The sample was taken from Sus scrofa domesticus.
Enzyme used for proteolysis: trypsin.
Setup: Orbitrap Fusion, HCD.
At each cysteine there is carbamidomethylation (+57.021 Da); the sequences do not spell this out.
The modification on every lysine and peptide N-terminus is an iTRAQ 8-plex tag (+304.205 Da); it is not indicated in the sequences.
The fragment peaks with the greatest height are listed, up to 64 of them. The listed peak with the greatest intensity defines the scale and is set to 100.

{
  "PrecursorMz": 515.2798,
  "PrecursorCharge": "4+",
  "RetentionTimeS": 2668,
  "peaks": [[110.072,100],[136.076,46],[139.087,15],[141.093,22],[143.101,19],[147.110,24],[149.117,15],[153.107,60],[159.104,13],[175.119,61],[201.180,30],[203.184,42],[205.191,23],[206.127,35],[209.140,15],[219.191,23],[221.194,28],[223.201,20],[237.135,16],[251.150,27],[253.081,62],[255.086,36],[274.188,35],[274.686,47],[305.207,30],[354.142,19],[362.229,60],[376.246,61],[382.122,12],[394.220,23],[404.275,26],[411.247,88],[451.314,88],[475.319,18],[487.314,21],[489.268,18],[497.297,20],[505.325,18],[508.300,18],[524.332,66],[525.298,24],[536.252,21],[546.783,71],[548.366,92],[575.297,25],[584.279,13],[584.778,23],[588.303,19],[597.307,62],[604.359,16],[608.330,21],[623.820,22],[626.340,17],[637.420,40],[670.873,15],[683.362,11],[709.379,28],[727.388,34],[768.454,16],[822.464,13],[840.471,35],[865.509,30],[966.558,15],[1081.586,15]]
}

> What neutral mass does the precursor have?
2057.090 Da [(m/z − 1.00728) × 4].

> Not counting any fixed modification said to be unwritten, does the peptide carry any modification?
No modifications to list.

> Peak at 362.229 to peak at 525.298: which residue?
The peaks are 163.069 apart, matching tyrosine (Y) with residue mass 163.063.

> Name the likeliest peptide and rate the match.
GYTTIHDTPMLLHVR (0.99)

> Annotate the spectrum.
110.072 (immonium H), 411.247 (y3), 546.783 (b7 2+), 524.332 (y4), 597.307 (b8 2+), 175.119 (y1), 362.229 (b1), 136.076 (immonium Y), 637.420 (y5), 840.471 (b5), 206.127 (y3 2+), 274.188 (y2), 727.388 (b4), 865.509 (y7), 709.379 (b4-H2O), 251.150 (IH internal), 525.298 (b2), 394.220 (y3-NH3), 608.330 (b3-H2O), 497.297 (a2), 588.303 (b8-H2O 2+), 354.142 (HDT internal), 489.268 (b6 2+), 626.340 (b3), 768.454 (y6), 237.135 (HV internal), 966.558 (y8), 1081.586 (y9), 209.140 (HV-CO internal), 822.464 (b5-H2O)

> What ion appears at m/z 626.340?
m/z 626.340 is assigned as b3, that is, the first 3 residues (GYT), charge 1+.

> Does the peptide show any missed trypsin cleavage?
Zero missed sites.

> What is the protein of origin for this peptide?
Nebulin isoform 3 (A0A481BBQ7), residues 5460 to 5474; number of other genes with the same peptide: 83.

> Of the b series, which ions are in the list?
b1, b2, b3, b4, b5, b6, b7 and b8.